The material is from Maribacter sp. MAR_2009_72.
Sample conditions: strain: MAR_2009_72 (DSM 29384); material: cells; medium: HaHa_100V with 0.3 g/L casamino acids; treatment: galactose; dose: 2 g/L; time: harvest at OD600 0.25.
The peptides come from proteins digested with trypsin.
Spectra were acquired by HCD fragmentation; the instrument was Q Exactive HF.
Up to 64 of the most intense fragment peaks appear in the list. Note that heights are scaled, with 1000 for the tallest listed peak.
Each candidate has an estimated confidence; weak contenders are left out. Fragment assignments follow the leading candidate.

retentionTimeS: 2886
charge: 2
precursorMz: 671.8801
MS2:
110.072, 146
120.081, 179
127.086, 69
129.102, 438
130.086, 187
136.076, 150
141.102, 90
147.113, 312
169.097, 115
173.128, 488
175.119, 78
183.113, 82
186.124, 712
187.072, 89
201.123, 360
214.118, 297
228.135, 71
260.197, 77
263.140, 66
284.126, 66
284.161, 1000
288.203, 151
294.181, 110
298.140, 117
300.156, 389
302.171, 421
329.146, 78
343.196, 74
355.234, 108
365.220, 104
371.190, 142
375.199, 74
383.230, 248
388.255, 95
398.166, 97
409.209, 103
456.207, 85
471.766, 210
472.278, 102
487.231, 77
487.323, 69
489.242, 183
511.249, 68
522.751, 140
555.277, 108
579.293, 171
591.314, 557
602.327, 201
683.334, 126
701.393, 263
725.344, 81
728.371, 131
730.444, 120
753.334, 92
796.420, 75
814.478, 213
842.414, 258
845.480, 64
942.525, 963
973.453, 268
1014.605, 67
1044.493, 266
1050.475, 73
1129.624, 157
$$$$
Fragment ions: 284.161 b3-18; 942.525 y9; 173.128 a2; 129.102 y1-18; 302.171 b3; 201.123 b2; 147.113 y1; 383.230 b4-18; 471.766 y9(2+); 130.086 y1-17; 730.444 y7; 555.277 int(PN[Deamidated]ATAV); 388.255 y3; 456.207 int(PN[Deamidated]ATA); 183.113 b2-18; 260.197 y2; 343.196 int(ATAV); 487.323 y4; 284.126 int(PN[Deamidated]A); 845.480 y8
Matches:
1) SLTVPN[Deamidated]ATAVQIK, 99%
Modifications: deamidation on N6; Monoisotopic mass: 1341.7504 Da; Neutral mass: 1341.746 Da; Residues whose order the peaks leave open: S1-L2, A7-A9